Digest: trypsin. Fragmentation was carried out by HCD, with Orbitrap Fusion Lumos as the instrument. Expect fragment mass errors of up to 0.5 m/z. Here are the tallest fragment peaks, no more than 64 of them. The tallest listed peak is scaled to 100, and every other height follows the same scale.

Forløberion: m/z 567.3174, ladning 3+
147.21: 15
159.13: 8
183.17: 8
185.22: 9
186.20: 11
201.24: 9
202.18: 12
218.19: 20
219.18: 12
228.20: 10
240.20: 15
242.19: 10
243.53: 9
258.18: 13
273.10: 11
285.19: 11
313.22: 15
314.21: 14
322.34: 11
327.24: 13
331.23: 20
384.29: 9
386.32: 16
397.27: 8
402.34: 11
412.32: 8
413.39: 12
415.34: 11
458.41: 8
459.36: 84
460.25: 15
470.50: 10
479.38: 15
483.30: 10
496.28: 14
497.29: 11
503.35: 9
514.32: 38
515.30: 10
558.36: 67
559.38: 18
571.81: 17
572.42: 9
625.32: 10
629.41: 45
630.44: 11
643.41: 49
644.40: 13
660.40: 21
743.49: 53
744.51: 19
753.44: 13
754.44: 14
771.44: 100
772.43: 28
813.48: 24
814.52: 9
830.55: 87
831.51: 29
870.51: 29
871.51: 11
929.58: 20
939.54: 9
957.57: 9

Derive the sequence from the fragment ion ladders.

The neutral mass is 1698.930 Da for the 3+ precursor at m/z 567.3174.

The y series is read from the C-terminus and starts from water plus a proton (19.018):
y1 147.21: +128.19 = K/Q
y2 218.19: +70.98 = A
y3 331.23: +113.04 = L/I
y4 402.34: +71.11 = A
y5 459.36: +57.02 = G
y6 558.36: +99.00 = V
y7 629.41: +71.05 = A
y8 743.49: +114.08 = N
y9 830.55: +87.06 = S
y10 929.58: +99.03 = V
Spacing between the final y ion and MH+: 770.36 = residues left unassigned

The b series is read from the N-terminus and starts from a proton (1.007):
b2 186.20: +185.19 = a gap that could be A + N, or G + K/Q
b4 415.34: +229.14 = a gap that could be D + N, or K/Q + T
b5 514.32: +98.98 = V
b7 771.44: +257.12 = a gap that could be A + W, or C(+57.02) + P, or E + K/Q, or R + T
b8 870.51: +99.07 = V
b9 957.57: +87.06 = S

The steps fix (185.19 Da)(229.14 Da)V(257.12 Da)VSNAVGALA(K/Q), where a mass stands for residues that they leave open. I and L are not distinguished.

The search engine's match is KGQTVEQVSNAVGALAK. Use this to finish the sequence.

Gap 185.19 -> KG (185.116)
Gap 229.14 -> QT (229.106)
Gap 257.12 -> EQ (257.101)
Calculated mass 1698.926 Da; observed 1698.930 Da.

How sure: 0.99
Marked peaks: 147.21 is y1; 186.20 is b2; 218.19 is y2; 322.34 is b6^2; 331.23 is y3; 384.29 is y4-H2O; 386.32 is b7^2; 397.27 is b4-H2O; 402.34 is y4; 415.34 is b4; 459.36 is y5; 460.25 is y5 13C; 479.38 is b9^2; 496.28 is b5-H2O; 514.32 is b5; 515.30 is b5 13C; 558.36 is y6; 559.38 is y6 13C; 571.81 is b11^2; 625.32 is b6-H2O; 629.41 is y7; 630.44 is y7 13C; 643.41 is b6 or y13^2; 743.49 is y8; 744.51 is y8 13C; 753.44 is b7-H2O; 754.44 is b7-NH3; 771.44 is b7; 772.43 is b7 13C; 830.55 is y9; 831.51 is y9 13C; 870.51 is b8; 871.51 is b8 13C; 929.58 is y10; 939.54 is b9-H2O; 957.57 is b9